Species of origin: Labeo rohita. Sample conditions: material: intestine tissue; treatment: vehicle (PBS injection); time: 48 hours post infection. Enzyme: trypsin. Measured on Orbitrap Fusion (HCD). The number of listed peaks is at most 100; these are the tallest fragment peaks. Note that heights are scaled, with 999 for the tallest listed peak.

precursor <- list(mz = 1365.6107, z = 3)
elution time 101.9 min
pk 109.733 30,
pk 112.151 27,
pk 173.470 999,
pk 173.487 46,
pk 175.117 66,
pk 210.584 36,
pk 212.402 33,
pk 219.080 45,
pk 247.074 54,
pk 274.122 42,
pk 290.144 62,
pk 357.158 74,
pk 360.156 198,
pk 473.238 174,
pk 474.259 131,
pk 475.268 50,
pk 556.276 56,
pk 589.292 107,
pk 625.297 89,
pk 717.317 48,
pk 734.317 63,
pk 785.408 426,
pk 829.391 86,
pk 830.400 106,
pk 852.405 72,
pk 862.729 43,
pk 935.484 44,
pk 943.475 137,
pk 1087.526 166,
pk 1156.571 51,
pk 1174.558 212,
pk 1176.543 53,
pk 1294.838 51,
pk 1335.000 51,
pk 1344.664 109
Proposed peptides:
1. DMILC[+57.0215]TIPDSNPLLDYADYGC[+57.0215]YC[+57.0215]GLSGSGTPVDALDR [high]
Elemental formula: C174H268N44O62S4 | Mass error: +1.2 ppm | Matched intensity: 51% | Cleavages seen: 13 of 36 | Measured neutral mass: 4093.810 Da
Explained peaks: 175.117 y1+; 290.144 y2+; 474.259 y4+; 589.292 y5+; 785.408 y7+; 943.475 y9+; 1087.526 y11+; 1174.558 y12+; 1344.664 y14+; 247.074 b2+; 360.156 b3+; 473.238 b4+; 734.317 b6+; 829.391 b7-H2O+; 219.080 a2+; 274.122 int LC[+57.0215]